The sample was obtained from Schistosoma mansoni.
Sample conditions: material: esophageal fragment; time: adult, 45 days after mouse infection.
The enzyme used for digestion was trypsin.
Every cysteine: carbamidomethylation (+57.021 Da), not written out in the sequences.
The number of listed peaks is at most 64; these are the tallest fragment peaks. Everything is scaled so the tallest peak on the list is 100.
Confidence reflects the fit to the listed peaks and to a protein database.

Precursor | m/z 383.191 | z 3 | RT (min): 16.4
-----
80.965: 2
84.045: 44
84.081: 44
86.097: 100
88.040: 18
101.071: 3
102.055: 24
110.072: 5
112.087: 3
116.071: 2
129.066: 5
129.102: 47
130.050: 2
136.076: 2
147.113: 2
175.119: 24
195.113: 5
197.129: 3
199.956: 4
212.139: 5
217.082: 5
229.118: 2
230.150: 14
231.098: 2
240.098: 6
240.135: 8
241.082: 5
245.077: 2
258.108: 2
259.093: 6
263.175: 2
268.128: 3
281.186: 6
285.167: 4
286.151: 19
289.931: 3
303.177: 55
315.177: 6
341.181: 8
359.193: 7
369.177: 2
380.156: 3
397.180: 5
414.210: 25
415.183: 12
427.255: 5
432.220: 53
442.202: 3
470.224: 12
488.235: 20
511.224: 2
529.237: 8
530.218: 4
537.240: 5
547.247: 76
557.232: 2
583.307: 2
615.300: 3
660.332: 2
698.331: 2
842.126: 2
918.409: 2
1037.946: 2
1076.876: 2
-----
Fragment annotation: 86.097 [immonium L/I], 547.247 [y(4)], 303.177 [y(2)], 432.220 [y(3)], 84.081 [immonium K-NH3], 84.045 [immonium E-H2O], 414.210 [y(3)-H2O], 102.055 [immonium E], 175.119 [y(1)], 488.235 [b(4)], 286.151 [y(2)-NH3], 88.040 [immonium D], 230.150 [b(2)], 470.224 [b(4)-H2O], 529.237 [y(4)-H2O], 341.181 [b(3)-H2O], 359.193 [b(3)], 259.093 [int. EE], 240.098 [int. EQ-H2O], 212.139 [b(2)-H2O], 241.082 [int. EE-H2O], 217.082 [int. DE-CO], 530.218 [y(4)-NH3], 285.167 [y(2)-H2O], 112.087 [immonium R-NH3], 101.071 [immonium Q], 258.108 [int. EQ], 229.118 [int. LD], 245.077 [int. DE], 660.332 [y(5)], 698.331 [b(6)-H2O], 231.098 [int. EE-CO], 583.307 [b(5)-H2O], 918.409 [y(7)]
Peptide call: TKEELDEQR
Conf.: 0.99
Close rivals: n/a
Modifications: none
Intensity explained: 80%
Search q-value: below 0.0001
Stretches of unproven order: T1-K2